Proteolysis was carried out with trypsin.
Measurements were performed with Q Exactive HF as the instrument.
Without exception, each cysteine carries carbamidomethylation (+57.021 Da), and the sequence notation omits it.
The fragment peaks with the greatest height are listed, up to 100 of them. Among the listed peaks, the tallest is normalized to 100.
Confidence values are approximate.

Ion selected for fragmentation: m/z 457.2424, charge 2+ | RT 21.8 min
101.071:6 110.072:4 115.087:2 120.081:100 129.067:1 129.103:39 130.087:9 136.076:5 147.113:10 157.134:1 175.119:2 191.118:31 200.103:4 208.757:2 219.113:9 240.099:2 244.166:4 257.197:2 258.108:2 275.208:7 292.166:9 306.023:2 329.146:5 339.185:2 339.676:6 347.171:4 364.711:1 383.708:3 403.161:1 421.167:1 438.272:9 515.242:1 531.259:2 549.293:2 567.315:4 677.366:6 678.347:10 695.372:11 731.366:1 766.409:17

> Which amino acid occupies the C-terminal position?
It is lysine (K).

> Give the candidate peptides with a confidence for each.
* FAQEYKK - almost certain, 99%

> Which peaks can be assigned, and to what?
101.071 = immonium Q | 120.081 = immonium F | 129.103 = y1-H2O | 130.087 = y1-NH3 | 136.076 = immonium Y | 147.113 = y1 | 191.118 = a2 | 200.103 = internal-AQ | 219.113 = b2 | 240.099 = internal-QE-H2O | 257.197 = y2-H2O | 258.108 = internal-QE | 275.208 = y2 | 292.166 = internal-YK | 329.146 = internal-AQE | 339.185 = y5-H2O++ | 339.676 = y5-NH3++ | 347.171 = b3 | 383.708 = y6++ | 438.272 = y3 | 567.315 = y4 | 677.366 = y5-H2O | 678.347 = y5-NH3 | 695.372 = y5 | 766.409 = y6

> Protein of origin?
ADP-ribosylhydrolase ARH3 (ADPRS, Q9NX46), residues 104 to 110.

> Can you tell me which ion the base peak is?
The ion observed at m/z 120.081 is immonium F. It represents the immonium ion of phenylalanine.

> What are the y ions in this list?
y1, y2, y3, y4, y5 and y6.